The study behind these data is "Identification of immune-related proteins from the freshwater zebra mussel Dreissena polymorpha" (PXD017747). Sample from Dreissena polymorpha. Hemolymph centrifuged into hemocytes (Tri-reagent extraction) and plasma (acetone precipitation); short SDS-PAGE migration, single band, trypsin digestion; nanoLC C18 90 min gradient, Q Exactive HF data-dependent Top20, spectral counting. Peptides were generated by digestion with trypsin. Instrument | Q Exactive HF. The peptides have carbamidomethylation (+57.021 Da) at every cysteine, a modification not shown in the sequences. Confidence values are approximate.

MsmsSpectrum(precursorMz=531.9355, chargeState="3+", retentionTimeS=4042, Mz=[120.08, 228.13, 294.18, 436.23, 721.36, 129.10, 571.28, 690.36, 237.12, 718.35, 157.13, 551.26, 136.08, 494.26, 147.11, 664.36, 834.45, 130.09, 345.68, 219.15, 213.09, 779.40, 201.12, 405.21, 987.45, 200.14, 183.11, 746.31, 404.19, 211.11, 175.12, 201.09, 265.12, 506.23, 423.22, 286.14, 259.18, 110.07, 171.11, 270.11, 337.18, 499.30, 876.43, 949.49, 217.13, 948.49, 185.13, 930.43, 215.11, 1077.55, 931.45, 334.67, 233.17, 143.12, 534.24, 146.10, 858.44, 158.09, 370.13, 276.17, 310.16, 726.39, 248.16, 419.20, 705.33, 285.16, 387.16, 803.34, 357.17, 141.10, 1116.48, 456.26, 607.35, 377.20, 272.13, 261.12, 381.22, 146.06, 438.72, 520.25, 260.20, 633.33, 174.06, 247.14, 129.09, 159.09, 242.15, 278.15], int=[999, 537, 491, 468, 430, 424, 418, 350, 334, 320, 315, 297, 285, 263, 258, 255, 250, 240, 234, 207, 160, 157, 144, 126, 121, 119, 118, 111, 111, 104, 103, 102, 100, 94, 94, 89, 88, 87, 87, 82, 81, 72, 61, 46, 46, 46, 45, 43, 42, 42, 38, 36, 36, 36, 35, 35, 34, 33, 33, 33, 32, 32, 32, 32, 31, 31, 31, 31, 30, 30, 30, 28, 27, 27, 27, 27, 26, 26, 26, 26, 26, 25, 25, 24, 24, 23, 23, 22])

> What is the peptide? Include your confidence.
ALDRDFPDGLAEFK - confident

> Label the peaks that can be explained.
* 147.11 = y1
* 294.18 = y2
* 423.22 = y3
* 494.26 = y4
* 607.35 = y5
* 664.36 = y6
* 779.40 = y7
* 876.43 = y8
* 438.72 = y8++
* 705.33 = y12++
* 185.13 = b2
* 456.26 = b4
* 571.28 = b5
* 286.14 = b5++
* 718.35 = b6
* 930.43 = b8
* 987.45 = b9
* 129.10 = y1-H2O
* 130.09 = y1-NH3
* 276.17 = y2-H2O
* 405.21 = y3-H2O
* 858.44 = y8-H2O
* 157.13 = a2
* 690.36 = a6
* 242.15 = internal GLA
* 270.11 = internal PDG
* 357.17 = internal DGLA
* 387.16 = internal DRD
* 419.20 = internal RDF
* 120.08 = immonium F

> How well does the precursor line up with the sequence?
The calculated m/z is 531.9351, so the error is +0.8 ppm.